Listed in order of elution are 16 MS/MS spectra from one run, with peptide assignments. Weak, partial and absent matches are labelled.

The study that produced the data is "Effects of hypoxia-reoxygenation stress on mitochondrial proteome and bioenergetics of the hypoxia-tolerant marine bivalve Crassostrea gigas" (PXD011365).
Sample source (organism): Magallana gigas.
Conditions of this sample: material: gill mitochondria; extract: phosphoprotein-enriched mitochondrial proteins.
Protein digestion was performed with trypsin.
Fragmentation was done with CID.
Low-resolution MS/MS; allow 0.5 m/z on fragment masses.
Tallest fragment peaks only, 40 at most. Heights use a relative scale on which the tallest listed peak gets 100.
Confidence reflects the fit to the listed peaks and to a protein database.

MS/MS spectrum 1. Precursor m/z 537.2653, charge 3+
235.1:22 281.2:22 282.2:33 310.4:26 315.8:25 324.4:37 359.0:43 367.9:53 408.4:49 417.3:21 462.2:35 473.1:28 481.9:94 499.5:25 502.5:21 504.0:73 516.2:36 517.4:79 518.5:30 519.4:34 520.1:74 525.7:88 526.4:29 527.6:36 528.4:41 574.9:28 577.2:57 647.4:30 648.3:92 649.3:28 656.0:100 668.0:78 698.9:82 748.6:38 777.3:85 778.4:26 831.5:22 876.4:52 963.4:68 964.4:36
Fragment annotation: 462.2 -> y4, 577.2 -> y5, 648.3 -> y6, 777.3 -> y7, 876.4 -> y8, 963.4 -> y9, 656.0 -> y12^2, 748.6 -> y14^2, 499.5 -> y14^3, 647.4 -> b6, 324.4 -> b6^2, 367.9 -> b7^2, 417.3 -> b8^2, 481.9 -> b9^2, 517.4 -> b10^2, 574.9 -> b11^2, 668.0 -> b13^2, 282.2 -> b3-18, 516.2 -> b5-18, 649.3 -> y6 iso1, 778.4 -> y7 iso1, 964.4 -> y9 iso1
Possible sequences:
#1 NGKPHISVEAN[Deamidated]GEEK (secure)
Elemental formula: C67H108N20O26
Theoretical neutral mass: 1608.7744 Da
Share of listed intensity explained: 60%
Observed mass: 1608.774 Da

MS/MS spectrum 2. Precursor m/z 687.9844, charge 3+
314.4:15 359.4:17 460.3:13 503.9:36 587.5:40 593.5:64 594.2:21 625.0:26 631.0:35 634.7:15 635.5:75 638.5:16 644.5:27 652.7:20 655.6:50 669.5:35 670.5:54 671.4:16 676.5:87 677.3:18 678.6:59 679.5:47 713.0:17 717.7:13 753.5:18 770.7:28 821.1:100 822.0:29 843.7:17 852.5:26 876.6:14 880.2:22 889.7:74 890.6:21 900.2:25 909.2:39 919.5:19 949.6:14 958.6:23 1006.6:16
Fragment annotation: 717.7 -> y6, 919.5 -> y8, 460.3 -> y8^2, 1006.6 -> y9, 503.9 -> y9^2, 655.6 -> y11^2, 713.0 -> y12^2, 770.7 -> y13^2, 821.1 -> y14^2, 889.7 -> y15^2, 593.5 -> y15^3, 631.0 -> y16^3, 638.5 -> b6, 753.5 -> b7, 852.5 -> b15^2, 909.2 -> b16^2, 958.6 -> b17^2, 949.6 -> b17-18^2, 359.4 -> y3 or y6^2
Possible sequences:
#1 GNLHTDDC[Propionamide]ESSDTKEIVK (favoured)
Observed mass: 2060.931 Da

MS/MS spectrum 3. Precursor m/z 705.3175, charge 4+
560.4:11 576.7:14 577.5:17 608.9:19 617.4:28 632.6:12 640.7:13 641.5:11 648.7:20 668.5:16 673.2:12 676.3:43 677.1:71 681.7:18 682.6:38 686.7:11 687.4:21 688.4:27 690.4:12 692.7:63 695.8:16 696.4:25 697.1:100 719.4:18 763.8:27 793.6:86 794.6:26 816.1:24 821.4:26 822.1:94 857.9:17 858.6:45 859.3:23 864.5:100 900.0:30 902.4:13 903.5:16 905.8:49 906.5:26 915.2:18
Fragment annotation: nothing assigned
Possible sequences: no peptide assigned
Observed mass: 2817.241 Da

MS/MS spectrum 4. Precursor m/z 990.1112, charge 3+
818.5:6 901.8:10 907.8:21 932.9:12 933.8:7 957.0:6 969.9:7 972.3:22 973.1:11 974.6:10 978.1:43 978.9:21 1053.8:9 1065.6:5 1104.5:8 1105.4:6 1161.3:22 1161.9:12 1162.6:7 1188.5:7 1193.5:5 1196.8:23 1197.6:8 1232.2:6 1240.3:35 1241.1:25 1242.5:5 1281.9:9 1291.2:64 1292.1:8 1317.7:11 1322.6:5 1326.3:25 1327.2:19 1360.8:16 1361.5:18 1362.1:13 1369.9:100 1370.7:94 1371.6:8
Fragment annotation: 818.5 -> y14^2, 932.9 -> y16^2, 1053.8 -> y18^2, 1161.3 -> y20^2, 1196.8 -> y21^2, 1240.3 -> y22^2, 1326.3 -> y24^2, 1369.9 -> y25^2, 1360.8 -> y25-18^2
Possible sequences:
#1 TQSATSANTLQTQSSAQNYPSEC[Carbamidomethyl]PMHK with an M+1 precursor (uncertain)
#2 TQSATSAN[Deamidated]TLQTQSSAQNYPSEC[Carbamidomethyl]PMHK (outside chance)
#3 TQSATSANTLQ[Deamidated]TQSSAQNYPSEC[Carbamidomethyl]PMHK (outside chance)
#4 TQSATSANTLQTQSSAQN[Deamidated]YPSEC[Carbamidomethyl]PMHK (outside chance)
Observed mass: 2967.312 Da (M+1 peak)

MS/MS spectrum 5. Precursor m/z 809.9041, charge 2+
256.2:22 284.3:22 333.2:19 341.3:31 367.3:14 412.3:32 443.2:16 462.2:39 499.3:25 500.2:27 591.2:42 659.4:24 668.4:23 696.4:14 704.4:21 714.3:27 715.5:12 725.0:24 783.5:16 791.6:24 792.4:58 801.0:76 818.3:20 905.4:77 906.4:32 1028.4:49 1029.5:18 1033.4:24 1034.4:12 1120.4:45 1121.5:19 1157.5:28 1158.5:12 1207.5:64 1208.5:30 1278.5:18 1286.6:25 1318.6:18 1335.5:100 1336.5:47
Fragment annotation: 333.2 -> y3, 462.2 -> y4, 591.2 -> y5, 704.4 -> y6, 818.3 -> y7, 905.4 -> y8, 1033.4 -> y9, 1120.4 -> y10, 1207.5 -> y11, 1278.5 -> y12, 1335.5 -> y13, 668.4 -> y13^2, 725.0 -> y14^2, 284.3 -> b2, 341.3 -> b3, 412.3 -> b4, 499.3 -> b5, 714.3 -> b7, 1028.4 -> b10, 1157.5 -> b11, 1286.6 -> b12, 1318.6 -> y13-17, 659.4 -> y13-18^2, 256.2 -> a2, 801.0 -> p-18^2, 715.5 -> b7 iso1, 906.4 -> y8 iso1, 1029.5 -> b10 iso1, 1034.4 -> y9 iso1, 1121.5 -> y10 iso1, 1158.5 -> b11 iso1, 1208.5 -> y11 iso1, 1336.5 -> y13 iso1
Possible sequences:
#1 [Carbamidomethyl]-ILGASSQSNLEETGR (probable)
Elemental formula: C65H111N21O27
Theoretical neutral mass: 1617.7958 Da
Share of listed intensity explained: 86%
Observed mass: 1617.794 Da

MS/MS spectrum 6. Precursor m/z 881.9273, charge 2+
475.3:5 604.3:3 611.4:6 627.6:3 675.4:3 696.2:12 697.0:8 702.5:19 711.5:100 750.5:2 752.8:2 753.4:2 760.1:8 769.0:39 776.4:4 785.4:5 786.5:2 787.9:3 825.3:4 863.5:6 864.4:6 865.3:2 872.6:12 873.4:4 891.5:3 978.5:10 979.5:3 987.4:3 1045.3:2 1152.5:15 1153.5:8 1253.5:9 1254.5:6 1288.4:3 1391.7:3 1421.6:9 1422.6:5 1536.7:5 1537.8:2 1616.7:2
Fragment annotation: 475.3 -> y4, 604.3 -> y5, 675.4 -> y6, 776.4 -> y7, 891.5 -> y8, 978.5 -> y9, 1152.5 -> y10, 1253.5 -> y11, 1421.6 -> y13, 711.5 -> y13^2, 1536.7 -> y14, 769.0 -> y14^2, 611.4 -> b6, 785.4 -> b7, 872.6 -> b8, 987.4 -> b9, 1616.7 -> b15, 702.5 -> y13-18^2, 760.1 -> y14-18^2, 786.5 -> b7 iso1, 979.5 -> y9 iso1, 1153.5 -> y10 iso1, 1254.5 -> y11 iso1, 1422.6 -> y13 iso1, 1537.8 -> y14 iso1
Possible sequences:
#1 ILDPATC[Propionamide]SDTAESLQK (probable)
Elemental formula: C73H123N19O29S
Theoretical neutral mass: 1761.8455 Da
Share of listed intensity explained: 82%
Observed mass: 1761.840 Da

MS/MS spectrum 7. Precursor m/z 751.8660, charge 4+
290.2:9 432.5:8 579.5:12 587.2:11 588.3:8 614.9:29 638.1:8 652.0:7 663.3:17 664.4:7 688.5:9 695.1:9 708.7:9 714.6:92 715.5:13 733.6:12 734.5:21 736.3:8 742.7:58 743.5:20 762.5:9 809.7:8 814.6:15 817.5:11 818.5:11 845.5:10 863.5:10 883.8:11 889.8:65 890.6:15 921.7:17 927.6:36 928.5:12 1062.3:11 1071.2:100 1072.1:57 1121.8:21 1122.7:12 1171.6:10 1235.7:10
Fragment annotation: 1071.2 -> y19^2, 714.6 -> y19^3, 1171.6 -> y21^2, 889.8 -> y24^3, 927.6 -> y25^3, 663.3 -> b6, 762.5 -> b7, 863.5 -> b8, 432.5 -> b8^2, 814.6 -> b15^2, 587.2 -> b16^3, 845.5 -> b8-18, 734.5 -> a7, 664.4 -> b6 iso1
Possible sequences:
#1 HSLPVEVTPSDSHQLMN[Deamidated]IQGQDRETGK (uncertain)
#2 HSLPVEVTPSDSHQLMNIQ[Deamidated]GQDRETGK (outside chance)
#3 HSLPVEVTPSDSHQ[Deamidated]LMNIQGQDRETGK (outside chance)
#4 HSLPVEVTPSDSHQLMNIQGQDRETGK with an M+1 precursor (outside chance)
Observed mass: 3003.435 Da

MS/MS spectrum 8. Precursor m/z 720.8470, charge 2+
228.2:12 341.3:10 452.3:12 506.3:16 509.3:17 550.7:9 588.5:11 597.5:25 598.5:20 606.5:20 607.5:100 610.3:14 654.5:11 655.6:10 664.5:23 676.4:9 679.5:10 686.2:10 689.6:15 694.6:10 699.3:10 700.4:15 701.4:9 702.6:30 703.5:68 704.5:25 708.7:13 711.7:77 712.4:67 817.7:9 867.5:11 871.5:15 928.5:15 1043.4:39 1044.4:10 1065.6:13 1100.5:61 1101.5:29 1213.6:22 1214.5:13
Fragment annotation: 452.3 -> y3, 509.3 -> y4, 610.3 -> y5, 871.5 -> y7, 928.5 -> y8, 1043.4 -> y9, 1100.5 -> y10, 550.7 -> y10^2, 1213.6 -> y11, 607.5 -> y11^2, 664.5 -> y12^2, 228.2 -> b2, 341.3 -> b3, 700.4 -> b7-17, 711.7 -> p-18^2, 1044.4 -> y9 iso1, 1101.5 -> y10 iso1, 1214.5 -> y11 iso1
Possible sequences:
#1 INLGN[Deamidated]GFNTGNYR (secure)
Elemental formula: C62H93N19O21
Theoretical neutral mass: 1439.6793 Da
Share of listed intensity explained: 54%
Observed mass: 1439.679 Da

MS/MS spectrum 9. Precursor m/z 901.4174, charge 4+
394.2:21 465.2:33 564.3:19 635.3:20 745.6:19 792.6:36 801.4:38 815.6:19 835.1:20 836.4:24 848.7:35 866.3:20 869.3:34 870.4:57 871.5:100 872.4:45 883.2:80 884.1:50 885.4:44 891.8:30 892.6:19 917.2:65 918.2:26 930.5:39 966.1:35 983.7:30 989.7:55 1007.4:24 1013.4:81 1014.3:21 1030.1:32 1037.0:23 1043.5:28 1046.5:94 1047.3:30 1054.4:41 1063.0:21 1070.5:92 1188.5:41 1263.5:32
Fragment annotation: 394.2 -> y3, 465.2 -> y4, 564.3 -> y5, 635.3 -> y6, 836.4 -> y15^2, 1063.0 -> y19^2, 966.1 -> b17^2, 1188.5 -> b21^2, 1070.5 -> b29^3, 1030.1 -> y28^3 or b18^2
Possible sequences:
#1 WIDVHDPATN[Deamidated]EVVTRVPESTQDEM[Oxidation]EAAVASC[Carbamidomethyl]K with an M+1 precursor (favoured)
#2 WIDVHDPATNEVVTRVPESTQ[Deamidated]DEM[Oxidation]EAAVASC[Carbamidomethyl]K with an M+1 precursor (outside chance)
#3 WIDVHDPATNEVVTRVPESTQDEM[Oxidation]EAAVASC[Carbamidomethyl]K with an M+2 precursor (outside chance)
Observed mass: 3601.640 Da (M+1 peak)

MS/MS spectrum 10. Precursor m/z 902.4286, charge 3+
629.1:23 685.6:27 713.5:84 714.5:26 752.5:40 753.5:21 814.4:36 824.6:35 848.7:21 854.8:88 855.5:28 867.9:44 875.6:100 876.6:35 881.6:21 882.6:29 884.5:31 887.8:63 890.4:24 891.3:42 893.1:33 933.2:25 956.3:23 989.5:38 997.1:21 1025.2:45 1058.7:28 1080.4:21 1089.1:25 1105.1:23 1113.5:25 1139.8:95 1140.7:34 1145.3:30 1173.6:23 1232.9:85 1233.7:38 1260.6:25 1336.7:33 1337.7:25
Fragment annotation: 713.5 -> y6, 814.4 -> y7, 1058.7 -> y9, 1173.6 -> y10, 1336.7 -> y11, 875.6 -> y14^2, 933.2 -> y15^2, 989.5 -> y16^2, 1025.2 -> y17^2, 1089.1 -> y18^2, 1139.8 -> y19^2, 1232.9 -> y21^2, 854.8 -> y22^3, 956.3 -> b9, 629.1 -> b11^2, 685.6 -> b12^2, 824.6 -> b14^2, 997.1 -> b17^2, 714.5 -> y6 iso1, 1337.7 -> y11 iso1
Possible sequences:
#1 [Carbamidomethyl]-SPGETQALDYHLYDDETPLSQLR (uncertain)
Observed mass: 2704.264 Da

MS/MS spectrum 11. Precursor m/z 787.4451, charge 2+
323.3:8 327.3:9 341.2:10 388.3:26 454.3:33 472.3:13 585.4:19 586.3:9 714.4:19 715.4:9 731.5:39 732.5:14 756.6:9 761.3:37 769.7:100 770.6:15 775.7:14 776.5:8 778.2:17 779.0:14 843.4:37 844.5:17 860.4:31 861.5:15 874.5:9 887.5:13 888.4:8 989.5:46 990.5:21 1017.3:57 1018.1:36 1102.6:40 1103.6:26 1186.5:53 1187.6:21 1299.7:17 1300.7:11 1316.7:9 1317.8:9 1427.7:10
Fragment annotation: 388.3 -> y3, 731.5 -> y6, 860.4 -> y7, 989.5 -> y8, 1102.6 -> y9, 1316.7 -> y11, 472.3 -> b4, 585.4 -> b5, 714.4 -> b6, 843.4 -> b7, 1186.5 -> b10, 1299.7 -> b11, 1427.7 -> b12, 341.2 -> b3-18, 454.3 -> b4-18, 586.3 -> b5 iso1, 715.4 -> b6 iso1, 732.5 -> y6 iso1, 844.5 -> b7 iso1, 861.5 -> y7 iso1, 990.5 -> y8 iso1, 1103.6 -> y9 iso1, 1187.6 -> b10 iso1, 1300.7 -> b11 iso1, 1317.8 -> y11 iso1
Possible sequences:
#1 [Carbamidomethyl]-VTTILEEPFVIQK (favoured)
Observed mass: 1572.876 Da

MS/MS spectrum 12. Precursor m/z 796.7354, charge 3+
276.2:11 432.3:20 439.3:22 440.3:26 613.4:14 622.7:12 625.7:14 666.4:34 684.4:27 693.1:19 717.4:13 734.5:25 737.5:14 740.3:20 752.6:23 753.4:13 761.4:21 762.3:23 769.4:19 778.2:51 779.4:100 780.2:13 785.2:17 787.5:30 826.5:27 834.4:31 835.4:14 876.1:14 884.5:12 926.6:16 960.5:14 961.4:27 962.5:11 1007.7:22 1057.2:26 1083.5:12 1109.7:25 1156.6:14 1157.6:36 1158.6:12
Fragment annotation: 276.2 -> y2, 432.3 -> y4, 834.4 -> y7, 717.4 -> y12^2, 753.4 -> y13^2, 876.1 -> y15^2, 1109.7 -> y19^2, 737.5 -> b7, 884.5 -> b8, 1083.5 -> b10, 778.2 -> b14^2, 1007.7 -> b18^2, 1057.2 -> b19^2, 826.5 -> y14^2 or b15-18^2
Possible sequences:
#1 AVPIEQVFAQDENIDC[Propionamide]IGVTR (favoured)
Observed mass: 2387.184 Da

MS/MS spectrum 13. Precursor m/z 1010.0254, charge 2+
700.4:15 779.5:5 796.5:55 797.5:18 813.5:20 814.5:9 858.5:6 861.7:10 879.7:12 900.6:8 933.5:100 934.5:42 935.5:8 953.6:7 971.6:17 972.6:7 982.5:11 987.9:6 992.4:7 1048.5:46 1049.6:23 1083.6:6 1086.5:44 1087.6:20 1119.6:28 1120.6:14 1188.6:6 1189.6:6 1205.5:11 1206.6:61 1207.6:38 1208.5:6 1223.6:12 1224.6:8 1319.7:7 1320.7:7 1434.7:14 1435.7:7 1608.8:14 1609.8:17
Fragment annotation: 779.5 -> y7, 933.5 -> y9, 1048.5 -> y10, 1119.6 -> y11, 1206.6 -> y12, 1319.7 -> y13, 1434.7 -> y14, 1608.8 -> y15, 861.7 -> y16^2, 700.4 -> b6, 813.5 -> b7, 900.6 -> b8, 971.6 -> b9, 1086.5 -> b10, 1188.6 -> y12-18, 1609.8 -> b16-17, 814.5 -> b7 iso1, 934.5 -> y9 iso1, 972.6 -> b9 iso1, 1049.6 -> y10 iso1, 1087.6 -> b10 iso1, 1120.6 -> y11 iso1, 1207.6 -> y12 iso1, 1320.7 -> y13 iso1, 1435.7 -> y14 iso1
Possible sequences:
#1 LLAIC[Propionamide]DISADPGGSIEFVK (favoured)
Observed mass: 2018.036 Da

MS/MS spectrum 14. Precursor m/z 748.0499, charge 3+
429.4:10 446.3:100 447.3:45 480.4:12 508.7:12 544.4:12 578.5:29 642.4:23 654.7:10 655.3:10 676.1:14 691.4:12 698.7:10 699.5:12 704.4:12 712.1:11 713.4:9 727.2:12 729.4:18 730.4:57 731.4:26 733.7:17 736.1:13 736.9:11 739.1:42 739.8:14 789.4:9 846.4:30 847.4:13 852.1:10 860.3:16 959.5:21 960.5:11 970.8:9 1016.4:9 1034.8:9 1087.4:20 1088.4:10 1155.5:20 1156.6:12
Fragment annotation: 789.4 -> y8, 846.4 -> y9, 1155.5 -> y12, 578.5 -> y12^2, 860.3 -> b7, 1016.4 -> b9, 1087.4 -> b10, 1034.8 -> b21^2, 480.4 -> y10^2 or b8^2, 642.4 -> y14^2 or b12^2, 959.5 -> y10 or b8, 970.8 -> b19^2 or y20^2, 847.4 -> y9 iso1, 1088.4 -> b10 iso1, 1156.6 -> y12 iso1
Possible sequences:
#1 [Carbamidomethyl]-IMDQAMLVGAPVIGLNDSGGAR (outside chance)
Observed mass: 2241.128 Da

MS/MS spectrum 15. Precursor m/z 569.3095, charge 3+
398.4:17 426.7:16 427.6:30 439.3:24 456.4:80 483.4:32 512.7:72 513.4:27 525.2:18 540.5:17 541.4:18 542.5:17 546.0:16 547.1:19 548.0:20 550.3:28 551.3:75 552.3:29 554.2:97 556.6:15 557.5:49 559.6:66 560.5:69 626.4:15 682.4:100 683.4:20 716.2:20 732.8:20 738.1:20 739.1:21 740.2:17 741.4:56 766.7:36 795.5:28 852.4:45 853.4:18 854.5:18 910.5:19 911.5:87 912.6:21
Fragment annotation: 439.3 -> y3, 554.2 -> y4, 682.4 -> y5, 795.5 -> y6, 398.4 -> y6^2, 852.4 -> y7, 426.7 -> y7^2, 483.4 -> y8^2, 732.8 -> y13^2, 513.4 -> b5, 626.4 -> b6, 741.4 -> b7, 854.5 -> b8, 427.6 -> b8^2, 911.5 -> b9, 456.4 -> b9^2, 512.7 -> b10^2, 716.2 -> b13^2, 766.7 -> b14^2, 683.4 -> y5 iso1, 853.4 -> y7 iso1, 912.6 -> b9 iso1
Possible sequences:
#1 [Carbamidomethyl]-IALSAIDLGLQDYTR (uncertain)
Observed mass: 1704.907 Da

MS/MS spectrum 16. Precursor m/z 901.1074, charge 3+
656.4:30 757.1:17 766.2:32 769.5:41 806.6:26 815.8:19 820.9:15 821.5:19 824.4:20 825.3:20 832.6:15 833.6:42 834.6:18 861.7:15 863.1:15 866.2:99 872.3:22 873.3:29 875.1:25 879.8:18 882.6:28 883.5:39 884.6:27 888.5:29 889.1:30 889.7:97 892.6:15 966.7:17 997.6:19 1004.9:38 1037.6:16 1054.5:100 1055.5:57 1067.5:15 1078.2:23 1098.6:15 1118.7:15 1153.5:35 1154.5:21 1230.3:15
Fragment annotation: 656.4 -> y5, 769.5 -> y6, 882.6 -> y7, 997.6 -> y8, 1054.5 -> y9, 833.6 -> y15^2, 1004.9 -> y18^2, 1078.2 -> y19^2, 766.2 -> b13-18^2, 824.4 -> b14^2 or y15-18^2, 1055.5 -> y9 iso1
Possible sequences:
#1 E[Methyl]NC[Carbamidomethyl]EFTLKPVSQTVGDLLNYMTK (outside chance)
#2 ENC[Carbamidomethyl]E[Methyl]FTLKPVSQTVGDLLNYMTK (outside chance)
Observed mass: 2700.300 Da